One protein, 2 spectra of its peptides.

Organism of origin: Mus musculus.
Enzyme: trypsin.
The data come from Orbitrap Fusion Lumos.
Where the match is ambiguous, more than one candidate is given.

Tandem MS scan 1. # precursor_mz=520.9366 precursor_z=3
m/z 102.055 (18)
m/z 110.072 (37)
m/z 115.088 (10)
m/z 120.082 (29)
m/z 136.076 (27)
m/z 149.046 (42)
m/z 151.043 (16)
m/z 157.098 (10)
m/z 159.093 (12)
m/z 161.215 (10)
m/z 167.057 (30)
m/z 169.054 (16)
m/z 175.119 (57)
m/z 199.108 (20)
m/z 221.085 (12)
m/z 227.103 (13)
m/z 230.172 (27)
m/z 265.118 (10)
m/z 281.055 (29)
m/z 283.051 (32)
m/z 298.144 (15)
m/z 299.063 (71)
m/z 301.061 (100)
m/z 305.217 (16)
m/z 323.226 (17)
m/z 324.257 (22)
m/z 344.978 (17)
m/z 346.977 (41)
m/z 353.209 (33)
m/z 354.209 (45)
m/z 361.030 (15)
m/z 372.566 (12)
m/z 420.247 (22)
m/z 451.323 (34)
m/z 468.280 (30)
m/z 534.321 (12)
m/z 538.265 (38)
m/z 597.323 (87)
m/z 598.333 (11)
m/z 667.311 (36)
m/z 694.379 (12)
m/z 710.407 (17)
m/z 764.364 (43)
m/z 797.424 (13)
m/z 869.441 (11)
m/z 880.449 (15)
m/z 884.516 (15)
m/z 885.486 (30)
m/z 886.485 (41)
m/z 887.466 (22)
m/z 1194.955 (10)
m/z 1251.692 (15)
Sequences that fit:
1) [TMTpro]-YEISPEAYER (0.99)
Assignments: {"b2": 597.323, "y1": 175.119, "y6": 764.364, "y4": 538.265, "y5": 667.311, "b1": 468.280, "imm. Y": 136.076, "imm. E": 102.055, "b3": 710.407, "whole tag": 305.217}

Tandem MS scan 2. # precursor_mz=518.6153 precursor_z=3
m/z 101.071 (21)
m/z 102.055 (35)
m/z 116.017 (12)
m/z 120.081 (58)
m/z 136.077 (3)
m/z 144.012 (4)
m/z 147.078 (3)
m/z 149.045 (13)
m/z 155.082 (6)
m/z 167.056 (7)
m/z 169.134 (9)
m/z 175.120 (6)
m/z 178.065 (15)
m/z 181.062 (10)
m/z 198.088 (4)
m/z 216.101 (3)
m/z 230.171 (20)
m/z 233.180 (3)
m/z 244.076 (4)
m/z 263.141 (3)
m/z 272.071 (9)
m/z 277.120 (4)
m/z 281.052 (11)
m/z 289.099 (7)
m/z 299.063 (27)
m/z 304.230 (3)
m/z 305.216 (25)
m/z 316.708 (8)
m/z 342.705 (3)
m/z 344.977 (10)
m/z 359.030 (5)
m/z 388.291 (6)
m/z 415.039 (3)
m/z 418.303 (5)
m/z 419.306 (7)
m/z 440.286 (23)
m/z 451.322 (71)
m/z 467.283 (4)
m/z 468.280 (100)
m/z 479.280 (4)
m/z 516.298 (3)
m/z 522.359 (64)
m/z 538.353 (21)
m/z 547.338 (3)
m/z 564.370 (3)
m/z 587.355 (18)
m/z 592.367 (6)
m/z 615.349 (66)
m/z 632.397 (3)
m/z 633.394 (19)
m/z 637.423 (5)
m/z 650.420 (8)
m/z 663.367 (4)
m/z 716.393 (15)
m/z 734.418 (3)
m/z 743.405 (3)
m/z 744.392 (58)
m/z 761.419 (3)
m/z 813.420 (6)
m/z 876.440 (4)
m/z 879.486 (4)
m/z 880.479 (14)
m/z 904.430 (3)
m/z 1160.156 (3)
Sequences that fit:
1) [TMTpro]-YFEC[Carbamidomethyl]QAK[TMTpro] (0.99)
Assignments: {"b1": 468.280, "y1": 451.322, "b2": 615.349, "y2": 522.359, "b3": 744.392, "imm. F": 120.081, "imm. E": 102.055, "whole tag": 305.216, "a1": 440.286, "imm. Q": 101.071, "y3-NH3": 633.394, "a2": 587.355, "a3": 716.393, "y3": 650.420, "C[Carbamidomethyl]Q internal": 289.099, "FE internal": 277.120, "b4": 904.430, "imm. Y": 136.077}

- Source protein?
  Tubulin-folding cofactor B (Tbcb, Q9D1E6).

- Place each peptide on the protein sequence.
  YEISPEAYER (107-116), YFECQAK (213-219).

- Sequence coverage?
  17 out of 244 residues (7%).